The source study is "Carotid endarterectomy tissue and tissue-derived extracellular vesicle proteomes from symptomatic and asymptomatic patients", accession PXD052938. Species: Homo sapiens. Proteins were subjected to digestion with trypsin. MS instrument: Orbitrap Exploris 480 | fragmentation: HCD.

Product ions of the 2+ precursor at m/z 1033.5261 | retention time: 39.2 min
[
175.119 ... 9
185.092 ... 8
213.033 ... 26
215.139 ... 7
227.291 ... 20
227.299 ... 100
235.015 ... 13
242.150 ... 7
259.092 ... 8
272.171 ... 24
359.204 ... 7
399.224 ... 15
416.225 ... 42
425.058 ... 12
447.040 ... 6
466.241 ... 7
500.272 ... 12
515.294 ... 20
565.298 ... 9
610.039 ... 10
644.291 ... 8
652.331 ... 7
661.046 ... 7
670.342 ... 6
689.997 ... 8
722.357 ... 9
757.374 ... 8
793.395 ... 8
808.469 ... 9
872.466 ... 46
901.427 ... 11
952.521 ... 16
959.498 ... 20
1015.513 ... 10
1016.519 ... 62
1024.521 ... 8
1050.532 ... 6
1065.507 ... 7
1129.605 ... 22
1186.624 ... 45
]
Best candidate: ITTTTTSSSGLGSPM(ox)IVGSPR [0.80]; ITTTTTSSSGLGSP(ox)MIVGSPR [0.20]
The doubt is over which residue is modified.
Protein: Myeloid-associated differentiation marker (MYADM, Q96S97); Neutral mass: 2065.038 Da
Marked peaks (first sequence): y1 = 175.119, int. SP = 185.092, b2 = 215.139, y2 = 272.171, y3 = 359.204, b4-H2O = 399.224, y4 = 416.225, b5-H2O = 500.272, y5 = 515.294, b8 = 793.395, y8-CH4SO = 808.469, y8 = 872.466, y10-CH4SO = 952.521, y9 = 959.498, y10 = 1016.519, p-H2O 2+ = 1024.521, b11 = 1050.532, y11 = 1129.605, y12 = 1186.624